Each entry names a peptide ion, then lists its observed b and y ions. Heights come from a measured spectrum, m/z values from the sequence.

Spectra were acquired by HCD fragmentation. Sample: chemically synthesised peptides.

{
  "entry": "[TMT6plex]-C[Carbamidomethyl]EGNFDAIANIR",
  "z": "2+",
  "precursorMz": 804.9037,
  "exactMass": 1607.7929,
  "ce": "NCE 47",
  "data": [[175.119, 100, "y1"], [288.203, 19, "y2"], [390.201, 57, "b1"], [402.246, 10, "y3"], [473.283, 14, "y4"], [519.243, 37, "b2"], [576.265, 23, "b3"], [586.367, 8, "y5"], [657.404, 72, "y6"], [690.308, 68, "b4"], [772.431, 4, "y7"], [837.376, 7, "b5"], [919.500, 3, "y8"], [952.403, 82, "b6"], [1023.440, 27, "b7"], [1090.564, 7, "y10"]]
}

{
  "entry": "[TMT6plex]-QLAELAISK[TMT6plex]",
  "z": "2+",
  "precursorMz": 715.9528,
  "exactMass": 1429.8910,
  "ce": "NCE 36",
  "data": [[358.229, 100, "b1"], [376.276, 35, "y1"], [463.308, 73, "y2"], [471.313, 57, "b2"], [542.350, 42, "b3"], [576.392, 42, "y3"], [647.429, 56, "y4"], [671.393, 76, "b4"], [760.513, 41, "y5"], [784.477, 51, "b5"], [855.514, 62, "b6"], [889.556, 28, "y6"], [960.593, 41, "y7"], [968.598, 31, "b7"], [1055.630, 11, "b8"], [1073.677, 39, "y8"]]
}

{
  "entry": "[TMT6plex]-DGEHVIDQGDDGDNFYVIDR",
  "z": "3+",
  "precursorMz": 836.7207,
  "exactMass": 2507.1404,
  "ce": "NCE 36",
  "data": [[175.119, 17, "y1"], [290.146, 4, "y2"], [334.664, 100, "b4^2"], [345.197, 4, "b1"], [384.198, 32, "b5^2"], [403.230, 9, "y3"], [440.740, 4, "b6^2"], [498.253, 19, "b7^2"], [502.298, 7, "y4"], [531.261, 39, "b3"], [562.283, 4, "b8^2"], [648.307, 5, "b10^2"], [665.362, 8, "y5"], [668.320, 51, "b4"], [705.820, 2, "b11^2"], [767.389, 15, "b5"], [812.430, 6, "y6"], [848.866, 4, "b14^2"], [880.473, 5, "b6"], [922.400, 1, "b15^2"], [926.473, 14, "y7"], [995.500, 7, "b7"], [1041.500, 4, "y8"], [1098.521, 17, "y9"], [1213.548, 10, "y10"], [1328.575, 4, "y11"], [1385.597, 13, "y12"], [1513.655, 2, "y13"], [1628.682, 7, "y14"], [1741.766, 1, "y15"]]
}

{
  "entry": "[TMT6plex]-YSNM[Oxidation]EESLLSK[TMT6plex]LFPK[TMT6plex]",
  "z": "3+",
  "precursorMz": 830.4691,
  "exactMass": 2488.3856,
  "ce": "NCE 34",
  "data": [[376.276, 25, "y1"], [393.234, 20, "b1"], [473.328, 100, "y2"], [480.266, 7, "b2"], [545.873, 12, "y5^2"], [589.389, 26, "y6^2"], [594.308, 6, "b3"], [620.397, 35, "y3"], [645.931, 13, "y7^2"], [702.473, 7, "y8^2"], [733.481, 20, "y4"], [741.344, 2, "b4"], [745.989, 16, "y9^2"], [810.510, 13, "y10^2"], [870.386, 2, "b5"], [875.032, 8, "y11^2"], [878.963, 16, "b11^2"], [935.505, 18, "b12^2"], [948.549, 2, "y12^2"], [1009.039, 22, "b13^2"], [1049.087, 7, "y14^2"], [1086.461, 2, "b7"], [1090.739, 2, "y5"], [1177.771, 6, "y6"], [1199.545, 2, "b8"]]
}

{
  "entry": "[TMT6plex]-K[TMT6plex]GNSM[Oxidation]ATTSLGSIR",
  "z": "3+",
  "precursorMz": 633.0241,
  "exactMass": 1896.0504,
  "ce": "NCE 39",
  "data": [[175.119, 100, "y1"], [288.203, 12, "y2"], [294.218, 11, "b1^2"], [322.728, 14, "b2^2"], [375.235, 6, "y3"], [379.750, 43, "b3^2"], [423.266, 66, "b4^2"], [432.257, 24, "y4"], [496.784, 16, "b5^2"], [532.302, 12, "b6^2"], [545.341, 21, "y5"], [582.826, 12, "b7^2"], [587.428, 5, "b1"], [632.373, 43, "y6"], [676.866, 14, "b9^2"], [733.420, 44, "y7"], [758.492, 3, "b3"], [761.919, 8, "b11^2"], [805.435, 4, "b12^2"], [834.468, 31, "y8"], [845.525, 5, "b4"], [905.505, 34, "y9"], [1522.830, 2, "b11"]]
}

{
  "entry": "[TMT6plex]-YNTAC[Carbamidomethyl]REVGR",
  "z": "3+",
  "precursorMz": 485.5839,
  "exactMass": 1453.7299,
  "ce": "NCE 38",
  "data": [[175.119, 71, "y1"], [232.140, 38, "y2"], [308.680, 12, "y5^2"], [331.209, 69, "y3"], [388.695, 8, "y6^2"], [393.234, 48, "b1"], [424.214, 16, "y7^2"], [460.251, 68, "y4"], [474.738, 11, "y8^2"], [498.250, 33, "b6^2"], [507.276, 98, "b2"], [531.759, 34, "y9^2"], [562.771, 52, "b7^2"], [608.324, 100, "b3"], [612.306, 26, "b8^2"], [640.816, 57, "b9^2"], [679.361, 49, "b4"], [839.392, 11, "b5"]]
}